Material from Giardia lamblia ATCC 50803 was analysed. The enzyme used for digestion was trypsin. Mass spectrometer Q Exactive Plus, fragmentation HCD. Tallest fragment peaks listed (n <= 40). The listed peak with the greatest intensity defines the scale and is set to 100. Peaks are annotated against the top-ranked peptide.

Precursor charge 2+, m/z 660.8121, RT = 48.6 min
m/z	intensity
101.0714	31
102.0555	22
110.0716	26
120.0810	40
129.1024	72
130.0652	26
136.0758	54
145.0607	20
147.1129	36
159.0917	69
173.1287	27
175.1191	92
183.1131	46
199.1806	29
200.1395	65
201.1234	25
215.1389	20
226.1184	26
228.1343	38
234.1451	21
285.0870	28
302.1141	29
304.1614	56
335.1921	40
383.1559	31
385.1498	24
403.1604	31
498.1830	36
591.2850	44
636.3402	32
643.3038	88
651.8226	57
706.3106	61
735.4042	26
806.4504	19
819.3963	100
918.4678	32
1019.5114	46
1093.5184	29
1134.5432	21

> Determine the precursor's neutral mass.
1319.610 Da, i.e. (m/z − 1.00728) × 2.

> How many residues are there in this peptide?
The peptide has 11 residues.

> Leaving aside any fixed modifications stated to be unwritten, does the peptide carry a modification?
No, there is none to report.

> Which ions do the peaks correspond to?
immonium Q at 101.0714; immonium W at 159.0917; y1 at 175.1191; b2 at 302.1141; b3-H2O at 385.1498; b3 at 403.1604; y5 at 591.2850; y6 at 706.3106; y7 at 819.3963; y8 at 918.4678; y9 at 1019.5114; y10 at 1134.5432

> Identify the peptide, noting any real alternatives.
WDTVIDNSSQR
Assignment confidence: 99%

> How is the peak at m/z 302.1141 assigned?
For m/z 302.1141, the assignment is b2: the first 2 residues (WD), charge 1+.

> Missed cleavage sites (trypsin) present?
It has none.

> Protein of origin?
AAA domain-containing protein (GL50803_006185, A0A644F2V0, Giardia intestinalis), residues 164 to 174.

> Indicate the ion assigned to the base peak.
The ion at m/z 819.3963 is y7, corresponding to the last 7 residues (IDNSSQR), charge 1+.